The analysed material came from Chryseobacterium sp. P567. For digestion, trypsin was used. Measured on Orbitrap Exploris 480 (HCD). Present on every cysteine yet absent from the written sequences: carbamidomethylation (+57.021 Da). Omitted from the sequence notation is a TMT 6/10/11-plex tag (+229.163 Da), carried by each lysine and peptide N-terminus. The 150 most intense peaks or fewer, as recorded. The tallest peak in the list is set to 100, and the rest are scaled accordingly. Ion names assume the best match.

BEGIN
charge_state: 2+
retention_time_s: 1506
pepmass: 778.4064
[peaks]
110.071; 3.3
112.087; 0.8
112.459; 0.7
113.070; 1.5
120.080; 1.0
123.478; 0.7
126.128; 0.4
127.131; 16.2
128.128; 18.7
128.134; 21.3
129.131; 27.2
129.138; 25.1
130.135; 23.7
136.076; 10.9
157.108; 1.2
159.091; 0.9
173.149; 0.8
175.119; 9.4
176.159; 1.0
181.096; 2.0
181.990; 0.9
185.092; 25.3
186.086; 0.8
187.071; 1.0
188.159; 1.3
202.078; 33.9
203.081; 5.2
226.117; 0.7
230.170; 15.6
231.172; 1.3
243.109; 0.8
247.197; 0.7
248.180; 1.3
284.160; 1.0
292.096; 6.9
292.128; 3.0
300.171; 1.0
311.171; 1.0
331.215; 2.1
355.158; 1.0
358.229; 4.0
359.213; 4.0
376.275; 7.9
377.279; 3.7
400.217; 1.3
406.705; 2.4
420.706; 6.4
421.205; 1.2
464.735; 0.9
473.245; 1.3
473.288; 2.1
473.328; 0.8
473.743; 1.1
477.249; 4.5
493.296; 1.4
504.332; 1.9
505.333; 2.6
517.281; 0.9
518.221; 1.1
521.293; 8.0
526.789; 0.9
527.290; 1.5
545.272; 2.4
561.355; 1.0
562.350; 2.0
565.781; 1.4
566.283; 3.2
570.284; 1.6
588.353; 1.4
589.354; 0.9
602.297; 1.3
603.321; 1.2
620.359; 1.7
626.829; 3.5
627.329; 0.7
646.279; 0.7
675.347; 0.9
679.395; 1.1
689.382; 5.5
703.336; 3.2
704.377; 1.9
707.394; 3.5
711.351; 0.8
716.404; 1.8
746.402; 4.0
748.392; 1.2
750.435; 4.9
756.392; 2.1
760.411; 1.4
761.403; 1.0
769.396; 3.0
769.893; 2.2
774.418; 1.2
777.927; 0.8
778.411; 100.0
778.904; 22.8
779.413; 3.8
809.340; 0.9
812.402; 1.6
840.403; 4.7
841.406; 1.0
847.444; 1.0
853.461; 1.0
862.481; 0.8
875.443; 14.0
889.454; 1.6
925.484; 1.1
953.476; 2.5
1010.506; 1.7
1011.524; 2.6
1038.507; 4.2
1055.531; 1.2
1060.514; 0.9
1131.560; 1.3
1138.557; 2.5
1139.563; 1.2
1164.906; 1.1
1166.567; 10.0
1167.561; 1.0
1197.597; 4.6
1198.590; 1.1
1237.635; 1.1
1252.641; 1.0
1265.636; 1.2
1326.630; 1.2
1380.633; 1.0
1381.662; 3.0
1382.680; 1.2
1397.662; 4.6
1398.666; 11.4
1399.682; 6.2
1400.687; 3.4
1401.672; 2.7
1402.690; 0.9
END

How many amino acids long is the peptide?
Length: 11 residues.

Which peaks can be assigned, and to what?
y1 (175.12), y4 (603.32), y5 (716.40), y6 (853.46), y8 (1011.52), y10 (1197.60), b1 (359.21), b3 (545.27), b4 (602.30), b5 (703.34), b6 (840.40), b6 2+ (420.71), b7 (953.48), b7 2+ (477.25), b8 2+ (570.28), b9 (1252.64), b9 2+ (626.83), b10 (1381.66), y1-H2O (157.11), y3-NH3 (400.22), a1 (331.22), a3 (517.28), a5 (675.35), a6 (812.40), a7 (925.48), parent-H2O 2+ (769.40), imm. H (110.07), imm. R-NH3 (112.09), imm. W (159.09), whole tag (230.17), tag reporter (126.13), tag reporter (127.13), tag reporter (128.13), tag reporter (128.13), tag reporter (129.13), tag reporter (129.14), tag reporter (130.14), whole tag isotope (231.17), b6 2+ isotope (421.21), b9 2+ isotope (627.33), parent-H2O 2+ isotope (769.89), b6 isotope (841.41)

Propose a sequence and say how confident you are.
{"EGEGTHLWLER": "near certain"}